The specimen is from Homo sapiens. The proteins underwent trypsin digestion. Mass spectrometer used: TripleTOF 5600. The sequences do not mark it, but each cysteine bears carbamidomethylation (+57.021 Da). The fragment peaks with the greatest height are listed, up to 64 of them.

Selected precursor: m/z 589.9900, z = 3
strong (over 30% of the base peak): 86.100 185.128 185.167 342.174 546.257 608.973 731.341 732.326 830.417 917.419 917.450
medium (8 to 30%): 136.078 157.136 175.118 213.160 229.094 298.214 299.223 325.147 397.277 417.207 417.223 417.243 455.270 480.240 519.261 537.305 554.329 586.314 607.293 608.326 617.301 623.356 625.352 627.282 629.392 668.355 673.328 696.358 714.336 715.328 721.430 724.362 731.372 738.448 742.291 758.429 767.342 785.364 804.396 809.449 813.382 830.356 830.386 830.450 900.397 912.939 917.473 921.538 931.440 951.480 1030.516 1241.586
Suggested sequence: ALIVLNNLSVNAENQR (confidence 99%)
Modifications: none
Formula: C75H130N24O25
Share of listed intensity explained: 40%
Backbone bonds with an ion: 11 of 15
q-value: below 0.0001
Protein match: Armadillo repeat-containing X-linked protein 3 (ARMCX3, Q9UH62)
Location: 183-198
Organism: Homo sapiens
Stretches of unproven order: A1-L2, L5-N7, N14-Q15
Peaks accounted for: y1 = 175.12, y3 = 417.22, y4 = 546.26, y5 = 617.30, y6 = 731.34, y7 = 830.42, y8 = 917.45, y9 = 1030.52, b2 = 185.13, b3 = 298.21, b4 = 397.28, b7 = 738.45, y7-NH3 = 813.38, y11-NH3 = 1241.59, b7-NH3 = 721.43, b9-NH3 = 921.54, a2 = 157.14, int. LNN = 342.17